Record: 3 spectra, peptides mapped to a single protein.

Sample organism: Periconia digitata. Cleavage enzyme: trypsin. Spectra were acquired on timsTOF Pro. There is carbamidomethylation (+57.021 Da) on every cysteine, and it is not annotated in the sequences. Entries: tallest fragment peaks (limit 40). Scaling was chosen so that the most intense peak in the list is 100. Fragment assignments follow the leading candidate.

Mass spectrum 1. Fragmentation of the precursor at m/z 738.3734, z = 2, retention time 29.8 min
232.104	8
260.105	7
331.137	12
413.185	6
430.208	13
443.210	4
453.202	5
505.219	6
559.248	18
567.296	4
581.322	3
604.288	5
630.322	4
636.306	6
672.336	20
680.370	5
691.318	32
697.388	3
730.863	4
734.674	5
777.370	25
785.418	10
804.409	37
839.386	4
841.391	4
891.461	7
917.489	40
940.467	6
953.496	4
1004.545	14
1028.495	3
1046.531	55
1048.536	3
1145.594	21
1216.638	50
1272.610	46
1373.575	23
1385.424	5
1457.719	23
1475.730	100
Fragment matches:
y5	505.219
y6	604.288
y7	691.318
y8	804.409
y9	917.489
y10	1046.531
y11	1145.594
y12	1216.638
b2	260.105
b3	331.137
b4	430.208
b5	559.248
b6	672.336
b7	785.418
b12	1272.610
b9-H2O	953.496
p	1475.730
Sequence: CVAVEIISVDEGGK - confident

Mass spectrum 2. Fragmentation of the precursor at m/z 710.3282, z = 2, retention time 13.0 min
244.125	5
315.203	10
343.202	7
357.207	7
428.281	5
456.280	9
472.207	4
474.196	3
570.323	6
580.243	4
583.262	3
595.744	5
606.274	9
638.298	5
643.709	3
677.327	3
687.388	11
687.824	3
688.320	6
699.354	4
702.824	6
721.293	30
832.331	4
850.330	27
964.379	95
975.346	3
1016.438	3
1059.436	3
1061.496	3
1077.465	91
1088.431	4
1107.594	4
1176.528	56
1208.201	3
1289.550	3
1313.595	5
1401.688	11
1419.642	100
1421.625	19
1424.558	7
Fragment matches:
y6	606.274
y7	721.293
y8	850.330
y9	964.379
y10	1077.465
y11	1176.528
y12(2+)	638.298
b3	244.125
b4	343.202
b5	456.280
b6	570.323
b7	699.354
y8-H2O	832.331
y10-H2O	1059.436
a4	315.203
a5	428.281
p	1419.642
Sequence: SGVVINEDGSEGEK - confident

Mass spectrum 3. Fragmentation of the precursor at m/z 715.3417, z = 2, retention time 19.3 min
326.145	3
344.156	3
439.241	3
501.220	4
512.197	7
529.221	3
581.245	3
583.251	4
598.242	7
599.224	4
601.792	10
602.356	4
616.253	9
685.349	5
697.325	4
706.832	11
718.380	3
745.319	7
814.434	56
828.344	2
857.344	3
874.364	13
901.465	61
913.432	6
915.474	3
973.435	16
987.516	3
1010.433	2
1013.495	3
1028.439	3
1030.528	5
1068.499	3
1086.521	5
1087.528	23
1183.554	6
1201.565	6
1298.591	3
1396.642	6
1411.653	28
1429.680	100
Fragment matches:
y5	602.356
y7	814.434
y8	901.465
y10	1087.528
y11	1201.565
b5	529.221
b6	616.253
b10	1028.439
y11-H2O	1183.554
y12-H2O	1298.591
b5-NH3	512.197
b6-H2O	598.242
b6-NH3	599.224
b10-H2O	1010.433
p-NH3(2+)	706.832
p	1429.680
Sequence: LDNGESPDTVLNR - confident

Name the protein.
leucine--tRNA ligase (PDIGIT_LOCUS1288, A0A9W4U507).

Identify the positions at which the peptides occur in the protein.
LDNGESPDTVLNR (1074-1086), CVAVEIISVDEGGK (1110-1123), SGVVINEDGSEGEK (1124-1137).

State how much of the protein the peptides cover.
Together they cover 41 out of 1166 residues (4%).